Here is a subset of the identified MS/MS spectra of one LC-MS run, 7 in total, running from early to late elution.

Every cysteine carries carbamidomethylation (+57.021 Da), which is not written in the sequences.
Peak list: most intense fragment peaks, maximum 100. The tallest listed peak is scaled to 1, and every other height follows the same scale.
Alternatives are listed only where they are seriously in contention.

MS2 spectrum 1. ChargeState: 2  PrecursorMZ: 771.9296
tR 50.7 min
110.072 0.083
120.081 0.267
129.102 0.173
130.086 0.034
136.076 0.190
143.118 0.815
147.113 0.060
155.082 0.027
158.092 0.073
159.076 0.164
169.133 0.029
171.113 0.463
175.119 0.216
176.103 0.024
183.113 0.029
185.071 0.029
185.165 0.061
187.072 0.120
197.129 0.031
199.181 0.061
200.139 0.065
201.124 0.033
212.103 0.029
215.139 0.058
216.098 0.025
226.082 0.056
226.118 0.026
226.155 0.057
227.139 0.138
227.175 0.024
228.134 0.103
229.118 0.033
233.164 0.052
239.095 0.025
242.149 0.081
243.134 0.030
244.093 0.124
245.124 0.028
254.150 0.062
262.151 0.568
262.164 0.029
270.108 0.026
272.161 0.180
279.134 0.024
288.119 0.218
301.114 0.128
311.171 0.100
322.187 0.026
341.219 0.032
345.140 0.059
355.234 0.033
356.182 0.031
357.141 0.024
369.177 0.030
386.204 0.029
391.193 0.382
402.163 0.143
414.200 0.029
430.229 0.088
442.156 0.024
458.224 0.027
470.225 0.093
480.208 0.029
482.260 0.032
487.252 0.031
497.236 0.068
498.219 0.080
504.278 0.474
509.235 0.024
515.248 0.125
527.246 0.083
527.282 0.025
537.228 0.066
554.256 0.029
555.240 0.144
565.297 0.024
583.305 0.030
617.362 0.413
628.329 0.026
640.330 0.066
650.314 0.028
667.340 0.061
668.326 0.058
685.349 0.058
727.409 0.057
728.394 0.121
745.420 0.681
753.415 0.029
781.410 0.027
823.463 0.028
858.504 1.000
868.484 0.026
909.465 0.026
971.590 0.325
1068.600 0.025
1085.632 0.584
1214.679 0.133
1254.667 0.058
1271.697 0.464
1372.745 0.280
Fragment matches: 858.504 (y7), 143.118 (a2), 745.420 (y6), 1085.632 (y9), 262.151 (y2), 504.278 (y4), 1271.697 (y11), 171.113 (b2), 617.362 (y5), 391.193 (y3), 971.590 (y8), 1372.745 (y12), 288.119 (int(TGE)), 175.119 (y1), 272.161 (b3), 159.076 (int(TG)), 555.240 (b6-NH3), 402.163 (int(TGEN)), 1214.679 (y10), 301.114 (int(GEN)), 244.093 (int(EN)), 728.394 (y6-NH3), 187.072 (int(GE)), 228.134 (int(NL)), 311.171 (b4-H2O), 430.229 (a5), 242.149 (int(LQ)), 158.092 (y1-NH3), 200.139 (int(NL-CO)), 254.150 (b3-H2O), 199.181 (int(LL-CO)), 667.340 (b7-H2O), 685.349 (b7), 215.139 (int(IT)), 668.326 (b7-NH3), 1254.667 (y11-NH3), 727.409 (y6-H2O), 226.082 (int(EN-H2O)), 355.234 (int(LLQ)), 341.219 (int(NLL)), 487.252 (y4-NH3), 197.129 (int(IT-H2O)), 243.134 (int(LE)), 414.200 (int(GENL)), 554.256 (b6-H2O), 245.124 (y2-NH3), 458.224 (b5), 781.410 (b8-NH3), 270.108 (int(TGE-H2O)), 909.465 (b9-NH3), 216.098 (int(EN-CO)), 1068.600 (y9-NH3), 227.175 (int(LL))
ID: GITGENLLQILESR - 99%
Stretches of unproven order: G1-I2

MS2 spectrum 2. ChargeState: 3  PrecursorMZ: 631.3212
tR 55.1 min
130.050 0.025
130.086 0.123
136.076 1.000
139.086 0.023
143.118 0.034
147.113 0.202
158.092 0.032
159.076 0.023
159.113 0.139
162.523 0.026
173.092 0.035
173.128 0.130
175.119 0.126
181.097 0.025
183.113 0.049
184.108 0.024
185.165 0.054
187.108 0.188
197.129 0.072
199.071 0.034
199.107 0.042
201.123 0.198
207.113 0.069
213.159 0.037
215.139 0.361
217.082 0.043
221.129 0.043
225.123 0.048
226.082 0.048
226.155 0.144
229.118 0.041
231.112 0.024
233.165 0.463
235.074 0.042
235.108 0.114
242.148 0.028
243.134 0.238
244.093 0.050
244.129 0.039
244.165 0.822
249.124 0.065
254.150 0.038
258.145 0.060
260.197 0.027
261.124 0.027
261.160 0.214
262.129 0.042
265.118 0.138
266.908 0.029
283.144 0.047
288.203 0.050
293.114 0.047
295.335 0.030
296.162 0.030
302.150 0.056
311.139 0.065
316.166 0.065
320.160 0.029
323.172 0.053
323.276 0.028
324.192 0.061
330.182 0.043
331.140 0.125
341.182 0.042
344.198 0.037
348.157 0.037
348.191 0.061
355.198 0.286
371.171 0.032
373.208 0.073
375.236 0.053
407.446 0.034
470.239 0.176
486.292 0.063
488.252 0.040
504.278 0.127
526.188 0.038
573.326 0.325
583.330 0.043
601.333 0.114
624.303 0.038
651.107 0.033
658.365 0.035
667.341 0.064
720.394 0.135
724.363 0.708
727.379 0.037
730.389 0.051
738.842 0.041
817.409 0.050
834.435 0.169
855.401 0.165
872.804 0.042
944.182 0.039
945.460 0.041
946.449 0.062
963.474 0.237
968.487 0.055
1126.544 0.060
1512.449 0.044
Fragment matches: 136.076 (immonium Y), 244.165 (y2), 233.165 (a2), 215.139 (int(LE-CO)), 573.326 (y5), 355.198 (y3-H2O), 243.134 (int(LE)), 963.474 (y8), 261.160 (b2), 147.113 (y1), 201.123 (int(SL)), 187.108 (y3(2+)), 834.435 (y7), 226.155 (y2-H2O), 265.118 (int(YE-CO)), 720.394 (y6), 173.128 (int(SL-CO)), 130.086 (y1-NH3), 601.333 (b6-H2O), 235.108 (int(FS)), 373.208 (y3), 207.113 (int(FS-CO)), 311.139 (int(FY)), 249.124 (int(TF)), 486.292 (y4), 946.449 (y8-NH3), 348.191 (b3), 1126.544 (y9), 258.145 (int(SVA)), 302.150 (int(ATF-H2O)), 817.409 (y7-NH3), 244.093 (int(EN)), 183.113 (int(SL-H2O)), 225.123 (int(LE-H2O)), 226.082 (int(EN-H2O)), 293.114 (int(YE)), 283.144 (int(FY-CO)), 330.182 (b3-H2O), 221.129 (int(TF-CO)), 945.460 (y8-H2O), 173.092 (int(AT)), 320.160 (int(ATF)), 231.112 (int(TF-H2O))
ID: IFSVATFYENFSLEPK - 99%
Stretches of unproven order: I1-F2, V4-F7

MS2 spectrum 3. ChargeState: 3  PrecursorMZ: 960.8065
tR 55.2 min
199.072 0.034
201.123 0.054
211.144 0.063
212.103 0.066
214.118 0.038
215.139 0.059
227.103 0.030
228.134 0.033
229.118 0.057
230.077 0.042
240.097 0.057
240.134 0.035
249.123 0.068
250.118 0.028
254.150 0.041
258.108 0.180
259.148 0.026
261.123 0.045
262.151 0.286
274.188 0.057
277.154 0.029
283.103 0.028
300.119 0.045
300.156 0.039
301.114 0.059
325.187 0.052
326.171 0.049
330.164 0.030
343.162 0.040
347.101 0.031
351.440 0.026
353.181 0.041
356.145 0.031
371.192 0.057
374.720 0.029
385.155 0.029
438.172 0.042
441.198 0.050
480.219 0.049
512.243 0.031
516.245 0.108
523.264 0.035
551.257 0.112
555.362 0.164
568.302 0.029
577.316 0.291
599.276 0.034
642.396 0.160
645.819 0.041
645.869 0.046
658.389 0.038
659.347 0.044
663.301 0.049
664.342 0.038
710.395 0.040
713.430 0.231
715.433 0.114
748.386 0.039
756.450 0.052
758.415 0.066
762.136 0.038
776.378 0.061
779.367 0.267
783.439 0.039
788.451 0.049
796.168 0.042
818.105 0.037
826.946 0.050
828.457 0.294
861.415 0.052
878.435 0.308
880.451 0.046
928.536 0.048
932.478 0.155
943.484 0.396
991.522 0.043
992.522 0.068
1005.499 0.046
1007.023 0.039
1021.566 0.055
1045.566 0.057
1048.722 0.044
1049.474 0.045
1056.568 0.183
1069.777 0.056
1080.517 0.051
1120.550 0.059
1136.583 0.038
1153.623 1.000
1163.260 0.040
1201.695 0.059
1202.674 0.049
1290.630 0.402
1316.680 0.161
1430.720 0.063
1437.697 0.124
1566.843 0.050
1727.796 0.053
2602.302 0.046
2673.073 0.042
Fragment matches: 1153.623 (y11), 943.484 (y9), 878.435 (y16-NH3(2+)), 828.457 (y8), 577.316 (y11(2+)), 713.430 (y7), 1056.568 (y10), 555.362 (y5), 1316.680 (y12), 642.396 (y6), 516.245 (b5-H2O), 1430.720 (y13), 211.144 (int(PL)), 776.378 (b7), 215.139 (int(IT)), 301.114 (int(GEN)), 274.188 (y2), 229.118 (int(DI)), 201.123 (int(DI-CO)), 1727.796 (b15), 441.198 (int(PLDD)), 326.171 (int(PLD)), 261.123 (int(YP)), 343.162 (int(ENV)), 748.386 (a7), 214.118 (int(NV)), 330.164 (int(ITD)), 283.103 (int(GEN-H2O))
ID: FGITDIEFQGENVNYPLDDASPAIVR - 90%
Stretches of unproven order: F1-E7, F8-V13, P22-I24, V25-R26

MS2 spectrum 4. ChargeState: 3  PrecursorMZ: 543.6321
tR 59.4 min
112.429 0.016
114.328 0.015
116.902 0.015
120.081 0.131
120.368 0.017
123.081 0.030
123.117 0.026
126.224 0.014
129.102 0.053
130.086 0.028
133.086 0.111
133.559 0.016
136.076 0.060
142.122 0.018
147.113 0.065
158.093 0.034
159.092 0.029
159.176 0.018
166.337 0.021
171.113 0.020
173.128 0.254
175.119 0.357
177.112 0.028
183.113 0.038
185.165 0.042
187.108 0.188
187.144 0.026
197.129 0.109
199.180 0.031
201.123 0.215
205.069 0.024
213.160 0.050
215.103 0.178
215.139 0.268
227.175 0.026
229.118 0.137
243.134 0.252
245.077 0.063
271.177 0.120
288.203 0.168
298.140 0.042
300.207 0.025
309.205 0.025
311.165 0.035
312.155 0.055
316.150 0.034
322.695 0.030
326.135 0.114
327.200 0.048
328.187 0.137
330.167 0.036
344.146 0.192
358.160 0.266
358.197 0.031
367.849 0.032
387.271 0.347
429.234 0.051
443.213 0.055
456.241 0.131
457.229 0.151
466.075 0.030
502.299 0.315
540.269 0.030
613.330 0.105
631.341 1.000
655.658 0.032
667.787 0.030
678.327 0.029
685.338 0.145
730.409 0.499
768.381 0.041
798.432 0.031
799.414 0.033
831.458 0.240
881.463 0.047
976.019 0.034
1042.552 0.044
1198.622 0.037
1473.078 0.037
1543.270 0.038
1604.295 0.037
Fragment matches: 631.341 (y5), 730.409 (y6), 175.119 (y1), 387.271 (y3), 502.299 (y4), 215.139 (a2), 358.160 (b3), 173.128 (int(TV-CO)), 243.134 (b2), 831.458 (y7), 201.123 (int(TV)), 344.146 (int(EDV)), 187.108 (int(DV-CO)), 215.103 (int(DV)), 288.203 (y2), 457.229 (b4), 685.338 (b6), 229.118 (int(LD)), 328.187 (int(DVL)), 271.177 (y2-NH3), 326.135 (int(EDV-H2O)), 613.330 (y5-H2O), 245.077 (int(ED)), 443.213 (int(DVLD)), 429.234 (a4), 213.160 (int(VL)), 881.463 (b8-H2O), 185.165 (int(VL-CO)), 183.113 (int(TV-H2O)), 330.167 (a3), 158.093 (y1-NH3), 798.432 (b7)
ID: LEDVLDLTVEDVLR - 99%
Stretches of unproven order: L1-E2, L5-D6

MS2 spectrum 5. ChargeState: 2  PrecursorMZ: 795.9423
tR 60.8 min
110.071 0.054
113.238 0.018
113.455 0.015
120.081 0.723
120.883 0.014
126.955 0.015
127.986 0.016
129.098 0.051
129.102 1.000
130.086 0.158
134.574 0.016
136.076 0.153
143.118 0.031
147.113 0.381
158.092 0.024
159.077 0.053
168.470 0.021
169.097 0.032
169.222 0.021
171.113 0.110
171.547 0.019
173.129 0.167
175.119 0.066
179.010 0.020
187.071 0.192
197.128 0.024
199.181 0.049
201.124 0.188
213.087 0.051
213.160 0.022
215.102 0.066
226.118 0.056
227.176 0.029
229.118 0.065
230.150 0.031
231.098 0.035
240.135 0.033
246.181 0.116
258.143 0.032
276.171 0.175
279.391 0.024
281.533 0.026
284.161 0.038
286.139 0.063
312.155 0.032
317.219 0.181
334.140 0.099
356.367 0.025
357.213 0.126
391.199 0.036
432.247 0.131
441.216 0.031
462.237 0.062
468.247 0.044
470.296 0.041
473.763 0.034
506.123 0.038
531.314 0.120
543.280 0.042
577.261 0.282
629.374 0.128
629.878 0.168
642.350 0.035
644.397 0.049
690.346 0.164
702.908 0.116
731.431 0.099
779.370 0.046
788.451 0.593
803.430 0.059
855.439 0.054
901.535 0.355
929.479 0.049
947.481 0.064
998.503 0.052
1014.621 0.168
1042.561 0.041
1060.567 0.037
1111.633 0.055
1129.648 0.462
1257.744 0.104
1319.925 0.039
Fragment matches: 129.102 (y1-H2O), 120.081 (immonium F), 788.451 (y8), 1129.648 (y11), 147.113 (y1), 901.535 (y9), 577.261 (b5), 187.071 (b2), 201.124 (int(SI)), 317.219 (y3), 276.171 (int(FK)), 629.878 (y12(2+) isotope), 1014.621 (y10), 173.129 (int(SI-CO)), 690.346 (b6), 130.086 (y1-NH3), 432.247 (y4), 629.374 (y12(2+)), 357.213 (y7-H2O(2+)), 531.314 (y5), 246.181 (y2), 702.908 (y13(2+)), 171.113 (int(LG)), 1257.744 (y12), 334.140 (b3), 731.431 (y7), 215.102 (int(VD)), 229.118 (int(DL)), 947.481 (b9), 286.139 (int(VDA)), 462.237 (b4), 803.430 (b7), 1111.633 (y11-H2O), 159.077 (a2), 199.181 (int(LL-CO)), 929.479 (b9-H2O), 644.397 (y6), 470.296 (int(KDLL)), 1042.561 (b10-H2O), 1060.567 (b10), 391.199 (int(FKD)), 240.135 (int(LGS-H2O)), 258.143 (int(LGS)), 143.118 (int(LG-CO)), 227.176 (int(LL)), 213.160 (int(IV))
ID: DAFKDLLGSIVDAVK - 99%
Stretches of unproven order: D1-A2

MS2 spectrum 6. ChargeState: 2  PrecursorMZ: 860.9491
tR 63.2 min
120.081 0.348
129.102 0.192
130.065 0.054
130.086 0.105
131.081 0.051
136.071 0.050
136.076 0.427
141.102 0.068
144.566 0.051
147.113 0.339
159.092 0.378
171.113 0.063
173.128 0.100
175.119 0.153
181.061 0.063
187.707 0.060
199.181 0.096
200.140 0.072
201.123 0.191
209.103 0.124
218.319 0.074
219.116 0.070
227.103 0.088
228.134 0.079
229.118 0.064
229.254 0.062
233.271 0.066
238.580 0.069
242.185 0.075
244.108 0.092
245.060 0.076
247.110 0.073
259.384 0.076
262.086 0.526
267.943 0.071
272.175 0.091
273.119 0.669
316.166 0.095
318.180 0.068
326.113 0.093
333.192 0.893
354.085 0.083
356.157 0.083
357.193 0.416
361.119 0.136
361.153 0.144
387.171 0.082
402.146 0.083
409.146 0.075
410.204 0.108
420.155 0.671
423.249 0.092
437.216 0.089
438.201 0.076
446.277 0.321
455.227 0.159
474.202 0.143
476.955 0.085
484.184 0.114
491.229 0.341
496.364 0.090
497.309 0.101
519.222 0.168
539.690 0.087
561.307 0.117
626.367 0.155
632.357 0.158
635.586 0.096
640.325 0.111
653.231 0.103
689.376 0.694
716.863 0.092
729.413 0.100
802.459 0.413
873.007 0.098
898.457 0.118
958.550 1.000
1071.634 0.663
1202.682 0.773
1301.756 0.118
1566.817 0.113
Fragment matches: 958.550 (y8), 333.192 (y2), 1202.682 (y10), 689.376 (y5), 420.155 (b4), 273.119 (b3), 1071.634 (y9), 262.086 (int(NM(+15.99))), 357.193 (int(IGW)), 802.459 (y6), 159.092 (immonium W), 491.229 (a5), 147.113 (y1), 446.277 (y3), 129.102 (y1-H2O), 519.222 (b5), 455.227 (b5-CH4SO), 632.357 (y4), 361.153 (int(NM(+15.99)V)), 1301.756 (y11), 130.086 (y1-NH3), 316.166 (y2-NH3), 244.108 (int(GW)), 356.157 (b4-CH4SO), 402.146 (b4-H2O), 247.110 (int(M(+15.99)V)), 219.116 (int(M(+15.99)V-CO)), 171.113 (int(LG)), 131.081 (a2)
ID: SANM(+15.99)VMLGVIGWLWK - 99%
Stretches of unproven order: S1-N3, G8-V9

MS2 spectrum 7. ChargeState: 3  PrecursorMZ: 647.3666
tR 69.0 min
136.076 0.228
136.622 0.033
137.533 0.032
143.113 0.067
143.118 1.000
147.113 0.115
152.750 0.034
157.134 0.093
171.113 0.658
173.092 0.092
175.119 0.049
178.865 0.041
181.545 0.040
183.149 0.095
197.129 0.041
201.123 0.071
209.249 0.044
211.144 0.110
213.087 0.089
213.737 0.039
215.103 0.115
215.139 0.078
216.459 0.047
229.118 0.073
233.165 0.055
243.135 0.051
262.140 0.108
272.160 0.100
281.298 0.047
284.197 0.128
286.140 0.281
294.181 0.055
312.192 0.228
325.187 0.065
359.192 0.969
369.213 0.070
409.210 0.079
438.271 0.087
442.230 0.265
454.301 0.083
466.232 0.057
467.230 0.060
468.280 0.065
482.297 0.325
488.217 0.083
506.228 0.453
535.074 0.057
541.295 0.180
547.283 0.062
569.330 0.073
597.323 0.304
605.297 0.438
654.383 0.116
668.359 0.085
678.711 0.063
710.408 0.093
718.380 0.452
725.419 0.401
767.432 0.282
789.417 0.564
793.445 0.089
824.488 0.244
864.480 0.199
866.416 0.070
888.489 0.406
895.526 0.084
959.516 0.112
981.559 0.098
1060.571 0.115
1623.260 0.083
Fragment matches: 143.118 (a2), 359.192 (y3), 171.113 (b2), 789.417 (y7), 506.228 (y4), 718.380 (y6), 605.297 (y5), 888.489 (y8), 725.419 (y7-CH4SO), 482.297 (int(PLTGL)), 597.323 (b6), 767.432 (b8), 286.140 (b3), 442.230 (y4-CH4SO), 824.488 (y8-CH4SO), 312.192 (int(PLT)), 541.295 (y5-CH4SO), 284.197 (int(GLI)), 654.383 (y6-CH4SO), 215.103 (int(VD)), 147.113 (y1), 1060.571 (y10), 959.516 (y9), 211.144 (int(PL)), 262.140 (y2), 272.160 (int(LTG)), 981.559 (b10), 183.149 (int(PL-CO)), 173.092 (int(TA)), 213.087 (int(DP)), 895.526 (y9-CH4SO), 488.217 (y4-H2O), 215.139 (int(LT)), 569.330 (a6), 369.213 (int(PLTG)), 294.181 (int(PLT-H2O)), 197.129 (int(LT-H2O))
ID: AVDPLTGLITAVALVM(+15.99)PDK - 98%
Stretches of unproven order: A1-V2, P4-T6, G7-L8

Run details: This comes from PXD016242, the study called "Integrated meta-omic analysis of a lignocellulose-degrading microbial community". Digestion of the proteins employed trypsin. Instrument: Q Exactive; fragmentation: HCD.